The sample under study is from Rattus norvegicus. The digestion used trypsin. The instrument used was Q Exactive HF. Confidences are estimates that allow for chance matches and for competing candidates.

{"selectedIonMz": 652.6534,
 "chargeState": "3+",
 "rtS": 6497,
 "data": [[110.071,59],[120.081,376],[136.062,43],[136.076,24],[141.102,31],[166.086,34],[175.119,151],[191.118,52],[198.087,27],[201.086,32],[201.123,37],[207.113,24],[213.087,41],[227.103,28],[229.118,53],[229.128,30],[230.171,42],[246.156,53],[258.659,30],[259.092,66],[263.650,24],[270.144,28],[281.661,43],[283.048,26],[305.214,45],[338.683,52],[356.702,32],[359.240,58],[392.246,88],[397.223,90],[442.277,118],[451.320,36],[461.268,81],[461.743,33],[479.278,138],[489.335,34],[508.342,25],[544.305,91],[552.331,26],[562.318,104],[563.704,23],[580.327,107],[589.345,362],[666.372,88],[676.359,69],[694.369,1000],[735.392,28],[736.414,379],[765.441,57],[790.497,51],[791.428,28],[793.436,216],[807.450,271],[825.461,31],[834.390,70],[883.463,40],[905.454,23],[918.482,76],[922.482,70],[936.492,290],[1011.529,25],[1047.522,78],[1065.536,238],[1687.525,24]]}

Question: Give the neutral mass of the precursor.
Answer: From (m/z − 1.00728) × 3 we get 1954.938 Da.

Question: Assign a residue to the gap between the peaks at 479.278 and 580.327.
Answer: With a residue mass of 101.048, threonine (T) matches the gap of 101.049.

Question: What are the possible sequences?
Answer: [+304.2071]-SSTNVEEAFFT[+79.9663]LAR
Estimated confidence: almost certain

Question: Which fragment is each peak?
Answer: 120.081: F immonium | 175.119: y1 | 201.086: int EA | 201.123: int VE-CO | 229.118: int VE | 229.128: y2-NH3 | 246.156: y2 | 259.092: int EE | 305.214: cleaved tag | 359.240: y3 | 392.246: b1 | 442.277: y4-H3PO4 | 461.268: b2-H2O | 479.278: b2 | 552.331: a3 | 562.318: b3-H2O | 580.327: b3 | 589.345: y5-H3PO4 | 666.372: a4 | 676.359: b4-H2O | 694.369: b4 | 736.414: y6-H3PO4 | 765.441: a5 | 793.436: b5 | 807.450: y7-H3PO4 | 834.390: y6 | 905.454: b6-NH3 | 922.482: b6 | 936.492: y8-H3PO4 | 1065.536: y9-H3PO4